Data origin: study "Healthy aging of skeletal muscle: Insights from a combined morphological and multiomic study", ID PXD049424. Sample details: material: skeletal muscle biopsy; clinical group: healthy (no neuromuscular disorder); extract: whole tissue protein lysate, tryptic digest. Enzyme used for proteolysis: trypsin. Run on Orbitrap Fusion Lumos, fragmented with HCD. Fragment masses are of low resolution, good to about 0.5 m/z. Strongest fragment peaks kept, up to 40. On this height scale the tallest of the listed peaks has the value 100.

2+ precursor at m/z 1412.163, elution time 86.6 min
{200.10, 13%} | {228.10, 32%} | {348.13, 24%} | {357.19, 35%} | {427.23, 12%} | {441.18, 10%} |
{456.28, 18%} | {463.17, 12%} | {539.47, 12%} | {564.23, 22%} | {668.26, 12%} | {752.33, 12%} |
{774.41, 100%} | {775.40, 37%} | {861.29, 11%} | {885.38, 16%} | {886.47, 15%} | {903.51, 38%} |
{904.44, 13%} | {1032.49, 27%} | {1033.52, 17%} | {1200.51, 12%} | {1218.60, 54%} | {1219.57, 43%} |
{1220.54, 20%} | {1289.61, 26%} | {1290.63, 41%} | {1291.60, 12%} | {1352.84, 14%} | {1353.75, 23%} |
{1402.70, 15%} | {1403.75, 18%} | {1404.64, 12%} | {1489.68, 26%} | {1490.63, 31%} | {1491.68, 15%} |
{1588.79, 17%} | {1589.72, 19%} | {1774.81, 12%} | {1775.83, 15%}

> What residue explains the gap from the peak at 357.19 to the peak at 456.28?
With a residue mass of 99.07, valine (V) matches the gap of 99.09.

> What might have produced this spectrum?
NLEVTETFDGEVSLAWEEPLTDGGSK - very strong

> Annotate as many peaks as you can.
ion	m/z
a2+	200.10
b2+	228.10
y4+	348.13
b3+	357.19
b4+	456.28
y5+	463.17
y6+	564.23
b6-H2O+	668.26
y8+	774.41
y8+ M+1	775.40
y9-H2O+	885.38
y9+	903.51
y9+ M+1	904.44
y10+ or b9-NH3+	1032.49
y11-H2O+	1200.51
y11+	1218.60
y11+ M+1	1219.57
y12+	1289.61
y13+	1402.70
y14+	1489.68
y15+	1588.79
y15+ M+1	1589.72
y17+	1774.81
y17+ M+1	1775.83